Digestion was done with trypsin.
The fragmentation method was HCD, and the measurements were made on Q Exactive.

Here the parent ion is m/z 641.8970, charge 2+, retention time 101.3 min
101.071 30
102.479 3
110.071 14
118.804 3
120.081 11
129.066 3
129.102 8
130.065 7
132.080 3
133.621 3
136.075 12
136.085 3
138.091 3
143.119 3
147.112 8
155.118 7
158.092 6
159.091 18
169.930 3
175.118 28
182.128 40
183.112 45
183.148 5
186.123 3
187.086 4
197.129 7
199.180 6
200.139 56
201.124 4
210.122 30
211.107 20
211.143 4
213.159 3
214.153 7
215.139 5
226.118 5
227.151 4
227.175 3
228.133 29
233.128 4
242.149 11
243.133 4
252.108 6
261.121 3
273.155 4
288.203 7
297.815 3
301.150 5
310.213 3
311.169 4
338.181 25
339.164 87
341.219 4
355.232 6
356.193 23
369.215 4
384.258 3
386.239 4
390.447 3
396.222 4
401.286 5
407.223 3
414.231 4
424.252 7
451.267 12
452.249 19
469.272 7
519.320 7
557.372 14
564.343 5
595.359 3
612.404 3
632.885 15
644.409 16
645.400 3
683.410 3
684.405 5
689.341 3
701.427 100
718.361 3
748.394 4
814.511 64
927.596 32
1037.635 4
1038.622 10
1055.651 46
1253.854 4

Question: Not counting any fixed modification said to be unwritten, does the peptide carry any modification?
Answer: No modification to report.

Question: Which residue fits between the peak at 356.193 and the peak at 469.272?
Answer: Measured gap 113.079 versus residue mass 113.084: a match to leucine or isoleucine (L/I).

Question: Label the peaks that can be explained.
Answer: 101.071: a1, 158.092: y1-17, 175.118: y1, 199.180: internal LL-28, 200.139: a2, 210.122: b2-18, 211.107: b2-17, 213.159: internal VI, 214.153: internal QL-28, 227.175: internal LL, 228.133: b2, 242.149: internal QL, 288.203: y2, 301.150: internal GSGV, 338.181: b3-18, 339.164: b3-17, 341.219: internal VQL, 355.232: internal QLL, 356.193: b3, 384.258: y3-17, 401.286: y3, 451.267: b4-18, 452.249: b4-17, 469.272: b4, 519.320: y10-18^2, 557.372: y5, 564.343: b5-18, 632.885: parent-18^2, 644.409: y6, 683.410: y7-18, 684.405: y7-17, 701.427: y7, 814.511: y8, 927.596: y9, 1037.635: y10-18, 1038.622: y10-17, 1055.651: y10

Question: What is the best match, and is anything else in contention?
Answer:
#1 QVQLLGSGVILR: 99%

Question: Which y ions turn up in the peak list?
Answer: y1, y2, y3, y5, y6, y7, y8, y9 and y10.

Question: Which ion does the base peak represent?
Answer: The signal at m/z 701.427 corresponds to y7, namely the last 7 residues (GSGVILR), charge 1+.

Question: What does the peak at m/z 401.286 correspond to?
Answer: m/z 401.286, ion y3, the last 3 residues (ILR), charge 1+.